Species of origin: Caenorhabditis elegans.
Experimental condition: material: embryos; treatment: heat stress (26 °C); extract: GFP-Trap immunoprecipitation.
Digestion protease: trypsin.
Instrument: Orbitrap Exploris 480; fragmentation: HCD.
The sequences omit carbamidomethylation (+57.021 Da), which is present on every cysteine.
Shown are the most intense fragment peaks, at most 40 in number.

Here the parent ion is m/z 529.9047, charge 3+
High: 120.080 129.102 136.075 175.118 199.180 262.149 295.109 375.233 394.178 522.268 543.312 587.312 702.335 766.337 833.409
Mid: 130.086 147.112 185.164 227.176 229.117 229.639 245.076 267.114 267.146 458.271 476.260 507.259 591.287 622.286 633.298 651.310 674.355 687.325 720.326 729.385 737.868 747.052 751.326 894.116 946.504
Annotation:
120.08  imm(F)
175.12  y1
229.12  internal LD
245.08  internal DE
262.15  y2
267.11  a2
295.11  b2
375.23  y3
394.18  b3
458.27  y4-CH4SO
507.26  b4
522.27  y4
587.31  y5-CH4SO
622.29  b5
633.30  y5-H2O
651.31  y5
702.34  y6-CH4SO
751.33  b6
766.34  y6
Suggested sequence: M(ox)FVLDEADEM(ox)LSR
Match probability: 0.99
Also possible: none
Precursor mass error: -2.1 ppm
Share of listed intensity explained: 56%
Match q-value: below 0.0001
From protein: Eukaryotic initiation factor 4A (inf-1, P27639)
Protein positions: 174-186
Neutral mass: 1586.692 Da
Residues the ladder does not order: M1-F2